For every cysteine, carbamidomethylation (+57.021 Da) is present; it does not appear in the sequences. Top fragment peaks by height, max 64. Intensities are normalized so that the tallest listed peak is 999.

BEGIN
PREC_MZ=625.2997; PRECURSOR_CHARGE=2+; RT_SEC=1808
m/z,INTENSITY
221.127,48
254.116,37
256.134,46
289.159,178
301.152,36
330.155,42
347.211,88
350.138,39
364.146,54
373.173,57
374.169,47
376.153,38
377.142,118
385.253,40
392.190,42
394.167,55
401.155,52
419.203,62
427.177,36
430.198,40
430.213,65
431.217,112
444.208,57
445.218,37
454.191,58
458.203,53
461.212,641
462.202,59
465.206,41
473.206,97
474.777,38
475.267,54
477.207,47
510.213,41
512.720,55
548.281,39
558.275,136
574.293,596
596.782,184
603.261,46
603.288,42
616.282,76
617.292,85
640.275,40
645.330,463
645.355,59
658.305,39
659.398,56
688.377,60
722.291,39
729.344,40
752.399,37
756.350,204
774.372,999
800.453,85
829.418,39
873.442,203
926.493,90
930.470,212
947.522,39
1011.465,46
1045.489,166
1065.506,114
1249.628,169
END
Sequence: GFN(deam)GVEALGDNR
Certainty: 90%
Could also be: none
Error: +9.1 ppm | Share of listed intensity explained: 55% | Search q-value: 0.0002 | Protein match: UDP-N-acetylenolpyruvoylglucosamine reductase (murB, B8H085) | Residues whose order the peaks leave open: G9-D10, N11-R12
Matched peaks: y2 289.159; b4 377.142; b5-18 458.203; y4 461.212; y5 574.293; y11(2+) 596.782; parent-18(2+) 616.282; y6 645.330; y7 774.372; y8 873.442; y9 930.470; y10 1045.489

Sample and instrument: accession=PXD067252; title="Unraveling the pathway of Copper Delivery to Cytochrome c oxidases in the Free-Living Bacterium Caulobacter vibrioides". The specimen is from Caulobacter vibrioides NA1000. Sample details: strain: NA1000; material: whole cells. The peptides result from digestion with trypsin. Measured on timsTOF Pro.